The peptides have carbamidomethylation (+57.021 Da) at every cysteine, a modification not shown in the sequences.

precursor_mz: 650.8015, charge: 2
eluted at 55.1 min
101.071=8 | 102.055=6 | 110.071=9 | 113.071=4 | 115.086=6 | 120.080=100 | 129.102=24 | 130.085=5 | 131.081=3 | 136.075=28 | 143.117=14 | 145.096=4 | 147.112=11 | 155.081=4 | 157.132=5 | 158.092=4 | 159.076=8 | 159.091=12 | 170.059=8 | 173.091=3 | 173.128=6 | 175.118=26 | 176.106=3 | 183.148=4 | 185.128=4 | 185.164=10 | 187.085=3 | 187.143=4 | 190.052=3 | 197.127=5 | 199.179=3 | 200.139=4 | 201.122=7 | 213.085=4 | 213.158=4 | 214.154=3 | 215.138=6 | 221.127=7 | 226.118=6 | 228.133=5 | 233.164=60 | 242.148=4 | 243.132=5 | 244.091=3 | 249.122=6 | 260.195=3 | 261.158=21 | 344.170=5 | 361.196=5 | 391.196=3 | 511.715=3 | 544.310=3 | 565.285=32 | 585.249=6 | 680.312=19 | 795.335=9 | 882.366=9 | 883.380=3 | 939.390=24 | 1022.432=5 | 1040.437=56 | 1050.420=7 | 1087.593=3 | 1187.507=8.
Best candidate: IFTGSDDGFWR, 0.99
Modifications: none
Monoisotopic mass: 1299.5884 Da
Precursor error: +0.0 ppm
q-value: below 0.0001
Protein match: C3H1-type domain-containing protein (PHATRDRAFT_47824, B7G517)
Organism: Phaeodactylum tricornutum
Ion assignments:
- y1, 175.118
- y2, 361.196
- y4, 565.285
- y5, 680.312
- y6, 795.335
- y7, 882.366
- y8, 939.390
- y9, 1040.437
- y10, 1187.507
- b2, 261.158
- y1-NH3, 158.092
- y2-NH3, 344.170
- y9-H2O, 1022.432
- y9-H2O^2, 511.715
- y10-H2O^2, 585.249
- a2, 233.164
- int(TG-CO), 131.081
- int(TG), 159.076
- int(FT-CO), 221.127
- int(FT), 249.122
- immonium F, 120.080
- immonium W, 159.091

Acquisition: The biological source of the sample is Phaeodactylum tricornutum. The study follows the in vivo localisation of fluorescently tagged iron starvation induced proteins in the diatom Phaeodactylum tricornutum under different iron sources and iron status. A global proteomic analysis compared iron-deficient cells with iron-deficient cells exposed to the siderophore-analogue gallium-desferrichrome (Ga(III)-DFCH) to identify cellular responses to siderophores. Proteolysis was carried out with trypsin. Source instrument: Q Exactive Plus.